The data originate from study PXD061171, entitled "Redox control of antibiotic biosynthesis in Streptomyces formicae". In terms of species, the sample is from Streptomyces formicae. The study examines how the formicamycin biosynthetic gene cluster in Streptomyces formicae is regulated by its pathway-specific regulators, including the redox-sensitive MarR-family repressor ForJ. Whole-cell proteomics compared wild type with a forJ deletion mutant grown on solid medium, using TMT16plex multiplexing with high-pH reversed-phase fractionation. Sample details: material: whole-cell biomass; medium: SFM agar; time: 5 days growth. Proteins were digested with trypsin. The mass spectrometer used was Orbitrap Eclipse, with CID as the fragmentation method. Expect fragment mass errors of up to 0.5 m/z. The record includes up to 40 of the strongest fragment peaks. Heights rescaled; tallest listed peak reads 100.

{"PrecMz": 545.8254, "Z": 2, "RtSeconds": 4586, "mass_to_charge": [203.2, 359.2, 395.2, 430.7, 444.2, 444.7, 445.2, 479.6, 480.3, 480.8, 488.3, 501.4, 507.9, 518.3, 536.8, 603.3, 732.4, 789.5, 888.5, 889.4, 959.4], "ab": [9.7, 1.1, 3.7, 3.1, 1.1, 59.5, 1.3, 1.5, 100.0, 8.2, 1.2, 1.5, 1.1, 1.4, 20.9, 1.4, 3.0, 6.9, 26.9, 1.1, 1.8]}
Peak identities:
m/z 203.2: y(2) +AL
m/z 732.4: b(5)
m/z 789.5: b(6) +G
m/z 888.5: b(7) +V
m/z 536.8: p-H2O^2+
m/z 889.4: b(7) isotope
Candidates:
  [+304.2071]-AGLGEGVAL (confidence 99%)
Modified residues: a TMTpro tag on the N-terminus | Formula: C42[13C]7H84N10[15N]2O15 | Calculated mass: 1089.6355 Da | Protein match: Probable subtilase-type protease inhibitor (sti, A0A291Q0S2) | Position in protein: 136-144 | Observed mass: 1089.636 Da | Cleavage: one end was not made by the enzyme | Order not shown by the fragments: A1-E5, A8-L9